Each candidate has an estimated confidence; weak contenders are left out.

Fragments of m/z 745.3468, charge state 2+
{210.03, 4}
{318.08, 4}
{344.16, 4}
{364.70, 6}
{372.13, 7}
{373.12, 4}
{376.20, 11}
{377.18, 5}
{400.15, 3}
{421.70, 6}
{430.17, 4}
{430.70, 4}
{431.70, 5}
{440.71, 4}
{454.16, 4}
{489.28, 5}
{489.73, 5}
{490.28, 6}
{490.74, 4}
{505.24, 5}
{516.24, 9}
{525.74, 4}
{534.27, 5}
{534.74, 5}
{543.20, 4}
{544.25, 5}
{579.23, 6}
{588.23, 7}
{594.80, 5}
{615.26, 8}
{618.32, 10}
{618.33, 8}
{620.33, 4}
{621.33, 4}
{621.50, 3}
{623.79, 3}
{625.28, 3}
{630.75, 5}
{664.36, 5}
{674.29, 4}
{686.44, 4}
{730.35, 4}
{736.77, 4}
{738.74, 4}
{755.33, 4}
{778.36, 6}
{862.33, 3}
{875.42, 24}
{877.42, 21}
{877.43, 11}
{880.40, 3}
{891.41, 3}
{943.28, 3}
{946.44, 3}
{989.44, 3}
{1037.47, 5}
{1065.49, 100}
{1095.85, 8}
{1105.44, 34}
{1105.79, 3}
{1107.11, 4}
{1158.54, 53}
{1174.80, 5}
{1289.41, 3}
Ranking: unknown
Precursor neutral mass: 1488.679 Da

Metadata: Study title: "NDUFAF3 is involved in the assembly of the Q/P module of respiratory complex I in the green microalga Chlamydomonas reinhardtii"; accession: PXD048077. Organism(s): Chlamydomonas reinhardtii. Peptides were generated by digestion with trypsin. The spectra were recorded on Q Exactive.